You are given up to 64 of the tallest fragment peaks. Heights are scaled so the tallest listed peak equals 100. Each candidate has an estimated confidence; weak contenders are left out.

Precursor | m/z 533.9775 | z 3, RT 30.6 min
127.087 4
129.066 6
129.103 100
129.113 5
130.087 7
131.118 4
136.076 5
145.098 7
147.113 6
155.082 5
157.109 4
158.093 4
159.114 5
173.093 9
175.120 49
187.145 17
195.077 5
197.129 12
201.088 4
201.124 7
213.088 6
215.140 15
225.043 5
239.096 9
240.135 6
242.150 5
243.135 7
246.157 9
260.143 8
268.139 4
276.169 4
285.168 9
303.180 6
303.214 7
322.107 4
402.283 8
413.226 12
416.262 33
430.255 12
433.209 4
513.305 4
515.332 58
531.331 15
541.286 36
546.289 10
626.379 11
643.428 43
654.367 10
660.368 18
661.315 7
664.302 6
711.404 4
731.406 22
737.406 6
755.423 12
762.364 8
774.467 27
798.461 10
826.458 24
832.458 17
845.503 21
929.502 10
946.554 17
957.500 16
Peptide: RQQQLTAMKVIQR
Conf.: toss-up, 50%
Other contenders: RQQQLTAMKVLQR [toss-up, 50%]
Leucine and isoleucine cannot be told apart here.
Identified fragments (top candidate): a1 = 129.113, internal TA-CO = 145.098, internal TA-H2O = 155.082, y1-H2O = 157.109, y1-NH3 = 158.093, internal TA = 173.093, y1 = 175.120, internal LT-CO = 187.145, internal LT-H2O = 197.129, internal LT = 215.140, internal QL = 242.150, internal MK = 260.143, b2-NH3 = 268.139, b2 = 285.168, y2 = 303.180, b3 = 413.226, y3 = 416.262, y4 = 515.332, b4 = 541.286, a5 = 626.379, y5 = 643.428, b5 = 654.367, b6-H2O = 737.406, b6 = 755.423, y6 = 774.467, a7 = 798.461, b7 = 826.458, y7 = 845.503, a8 = 929.502, y8 = 946.554, b8 = 957.500

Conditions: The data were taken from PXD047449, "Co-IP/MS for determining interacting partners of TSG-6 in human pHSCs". The sample was taken from Homo sapiens. The sample: material: primary hepatic stellate cells; treatment: vehicle (PBS); time: 2 h; extract: anti-His tag co-immunoprecipitation. Enzyme used for proteolysis: trypsin. Measured on Orbitrap Fusion (HCD).